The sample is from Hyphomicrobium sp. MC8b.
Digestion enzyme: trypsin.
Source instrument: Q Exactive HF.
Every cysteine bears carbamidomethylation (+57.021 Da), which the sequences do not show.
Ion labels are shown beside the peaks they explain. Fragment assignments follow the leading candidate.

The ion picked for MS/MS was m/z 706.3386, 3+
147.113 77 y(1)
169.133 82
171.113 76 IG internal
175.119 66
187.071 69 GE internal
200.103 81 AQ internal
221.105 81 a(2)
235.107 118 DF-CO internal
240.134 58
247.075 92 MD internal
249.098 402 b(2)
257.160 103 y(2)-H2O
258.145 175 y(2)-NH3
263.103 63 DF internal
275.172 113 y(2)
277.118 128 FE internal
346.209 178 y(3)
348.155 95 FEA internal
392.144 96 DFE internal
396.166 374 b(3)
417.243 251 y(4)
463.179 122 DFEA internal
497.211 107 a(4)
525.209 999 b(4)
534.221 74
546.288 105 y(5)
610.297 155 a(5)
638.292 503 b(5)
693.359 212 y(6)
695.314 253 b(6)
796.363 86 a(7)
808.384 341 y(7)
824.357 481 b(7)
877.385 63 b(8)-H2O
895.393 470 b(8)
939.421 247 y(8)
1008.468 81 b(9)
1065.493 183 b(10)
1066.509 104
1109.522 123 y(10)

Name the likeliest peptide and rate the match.
[-17.0265]-QHFEIGEALGLMDFEAAQK
Probability: 99%

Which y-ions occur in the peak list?
y1, y2, y3, y4, y5, y6, y7, y8 and y10.